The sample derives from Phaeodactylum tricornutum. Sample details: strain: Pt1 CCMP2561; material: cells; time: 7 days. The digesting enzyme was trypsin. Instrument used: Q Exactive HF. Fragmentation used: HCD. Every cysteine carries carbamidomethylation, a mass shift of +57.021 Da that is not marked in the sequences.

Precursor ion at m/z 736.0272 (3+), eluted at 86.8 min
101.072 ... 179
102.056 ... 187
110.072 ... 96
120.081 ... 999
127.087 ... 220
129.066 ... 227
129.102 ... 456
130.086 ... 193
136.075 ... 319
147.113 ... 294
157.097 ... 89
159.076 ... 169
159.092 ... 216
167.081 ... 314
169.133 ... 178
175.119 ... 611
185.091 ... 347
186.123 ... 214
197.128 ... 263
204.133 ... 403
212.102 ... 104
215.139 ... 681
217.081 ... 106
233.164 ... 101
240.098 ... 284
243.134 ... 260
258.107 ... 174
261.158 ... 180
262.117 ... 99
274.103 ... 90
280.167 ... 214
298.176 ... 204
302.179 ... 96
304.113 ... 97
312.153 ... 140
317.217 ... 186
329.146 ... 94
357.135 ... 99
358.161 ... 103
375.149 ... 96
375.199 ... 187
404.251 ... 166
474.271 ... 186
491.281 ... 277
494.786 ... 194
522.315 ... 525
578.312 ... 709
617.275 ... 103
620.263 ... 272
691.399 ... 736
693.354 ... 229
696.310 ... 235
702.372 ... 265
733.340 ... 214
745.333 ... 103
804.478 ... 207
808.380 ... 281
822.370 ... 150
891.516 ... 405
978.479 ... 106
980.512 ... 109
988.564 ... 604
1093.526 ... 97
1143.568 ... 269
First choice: ASDTLEQEASDAPSILSSSLGK
Conf.: confident
Precursor mass error: -2.3 ppm
Backbone bonds with an ion: 15 of 21
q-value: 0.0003
Protein's organism: Phaeodactylum tricornutum
Observed mass: 2205.060 Da
Peak annotations:
- 691.399: y7
- 578.312: y6
- 988.564: y10
- 129.102: y1-H2O
- 891.516: y9
- 204.133: y2
- 147.113: y1
- 491.281: y5
- 186.123: y2-H2O
- 280.167: internal PSI-H2O
- 804.478: y8
- 298.176: internal PSI
- 494.786: y10^2+
- 130.086: y1-NH3
- 102.056: immonium E
- 317.217: y3
- 101.072: immonium Q
- 159.076: b2
- 404.251: y4
- 617.275: b6
- 745.333: b7
- 357.135: b4-H2O
- 304.113: internal SDT
- 375.149: b4
- 329.146: internal QEA
- 274.103: b3